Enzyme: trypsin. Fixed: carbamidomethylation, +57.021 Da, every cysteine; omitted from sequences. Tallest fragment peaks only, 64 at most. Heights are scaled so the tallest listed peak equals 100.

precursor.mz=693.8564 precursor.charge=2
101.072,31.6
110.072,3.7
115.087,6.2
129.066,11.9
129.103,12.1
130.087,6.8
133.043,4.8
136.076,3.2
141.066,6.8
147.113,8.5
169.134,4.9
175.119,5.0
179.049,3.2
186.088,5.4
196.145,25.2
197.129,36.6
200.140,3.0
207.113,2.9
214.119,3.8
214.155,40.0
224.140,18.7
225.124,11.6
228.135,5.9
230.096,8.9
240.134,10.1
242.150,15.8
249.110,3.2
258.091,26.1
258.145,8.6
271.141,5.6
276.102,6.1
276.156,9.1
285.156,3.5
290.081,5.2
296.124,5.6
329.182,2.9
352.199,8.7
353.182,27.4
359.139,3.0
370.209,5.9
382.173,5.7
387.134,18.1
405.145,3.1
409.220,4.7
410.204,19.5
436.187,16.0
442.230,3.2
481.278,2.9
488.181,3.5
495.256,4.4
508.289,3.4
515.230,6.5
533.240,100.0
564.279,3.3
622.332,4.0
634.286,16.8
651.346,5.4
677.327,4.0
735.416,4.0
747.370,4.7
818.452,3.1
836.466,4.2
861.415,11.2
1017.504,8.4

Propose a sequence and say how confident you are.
{"QLQGVNLTPCEK": "99%"}

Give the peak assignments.
y1: 147.11
y2: 276.16
y3: 436.19
y4: 533.24
y5: 634.29
y6: 747.37
y7: 861.42
y9: 1017.50
b2: 242.15
b3: 370.21
y1-H2O: 129.10
y1-NH3: 130.09
y2-H2O: 258.15
y4-H2O: 515.23
y10-H2O(2+): 564.28
b2-H2O: 224.14
b2-NH3: 225.12
b3-H2O: 352.20
b3-NH3: 353.18
b4-H2O: 409.22
b4-NH3: 410.20
b5-H2O: 508.29
b6-H2O: 622.33
b7-H2O: 735.42
b8-H2O: 836.47
a1: 101.07
a2: 214.16
internal QG: 186.09
internal NL-CO: 200.14
internal VN: 214.12
internal NL: 228.14
internal PC-CO: 230.10
internal PC: 258.09
internal GVN: 271.14
internal QGV: 285.16
internal CE: 290.08
internal NLT: 329.18
internal TPC: 359.14
internal PCE: 387.13
internal TPCE: 488.18
immonium C(cam): 133.04

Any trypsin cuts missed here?
No.